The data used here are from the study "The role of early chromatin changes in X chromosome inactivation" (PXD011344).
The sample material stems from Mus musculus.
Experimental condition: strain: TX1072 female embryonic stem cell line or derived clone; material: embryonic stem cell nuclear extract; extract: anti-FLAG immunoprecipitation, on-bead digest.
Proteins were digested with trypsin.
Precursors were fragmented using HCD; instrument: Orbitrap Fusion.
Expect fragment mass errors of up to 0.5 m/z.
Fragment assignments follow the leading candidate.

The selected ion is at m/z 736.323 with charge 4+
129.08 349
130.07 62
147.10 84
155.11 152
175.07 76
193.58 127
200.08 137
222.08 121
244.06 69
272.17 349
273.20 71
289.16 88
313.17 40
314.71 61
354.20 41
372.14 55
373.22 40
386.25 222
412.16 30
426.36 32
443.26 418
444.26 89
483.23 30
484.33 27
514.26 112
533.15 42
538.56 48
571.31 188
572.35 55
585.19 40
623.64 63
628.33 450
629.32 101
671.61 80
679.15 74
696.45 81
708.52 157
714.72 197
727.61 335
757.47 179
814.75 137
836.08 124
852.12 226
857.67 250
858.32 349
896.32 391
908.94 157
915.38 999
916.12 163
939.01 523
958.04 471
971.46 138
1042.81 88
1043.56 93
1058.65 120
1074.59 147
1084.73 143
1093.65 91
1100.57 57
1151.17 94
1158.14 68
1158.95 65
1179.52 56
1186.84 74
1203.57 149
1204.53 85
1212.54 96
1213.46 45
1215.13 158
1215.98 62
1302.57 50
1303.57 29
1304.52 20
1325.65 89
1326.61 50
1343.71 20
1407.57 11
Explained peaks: 175.07 (y(1)) | 289.16 (y(3)) | 386.25 (y(4)) | 193.58 (y(4) 2+) | 443.26 (y(5)) | 222.08 (y(5) 2+) | 514.26 (y(6)) | 571.31 (y(7)) | 628.33 (y(8)) | 314.71 (y(8) 2+) | 757.47 (y(9)) | 858.32 (y(10)) | 1074.59 (y(12)) | 1203.57 (y(13)) | 1302.57 (y(14)) | 714.72 (y(21) 3+) | 814.75 (y(24) 3+) | 1343.71 (y(26) 2+) | 896.32 (y(26) 3+) | 915.38 (y(27) 3+) | 939.01 (y(28) 3+) | 958.04 (y(29) 3+) | 129.08 (b(2)) | 200.08 (b(3)) | 372.14 (b(5)) | 1303.57 (b(13)) | 1042.81 (b(20) 2+) | 1093.65 (b(21) 2+) | 1158.14 (b(22) 2+) | 1215.13 (b(24) 2+) | 272.17 (y(3)-NH3) | 1212.54 (y(24)-H2O 2+) | 354.20 (b(5)-H2O) | 483.23 (b(6)-H2O) | 444.26 (y(5) isotope) | 629.32 (y(8) isotope) | 1204.53 (y(13) isotope) | 1304.52 (b(13) isotope)
Proposed peptide: AGAGDEADDERSELSHVETDTEGGAGPGGR [near certain]
Share of listed intensity explained: 67%
Protein: Rho GTPase-activating protein 23 (Arhgap23, Q69ZH9)
Taxon: Mus musculus
Neutral mass: 2941.263 Da
Order not fixed by the main ion series: A7-D9, E10-E13, L14-H16, T19-D20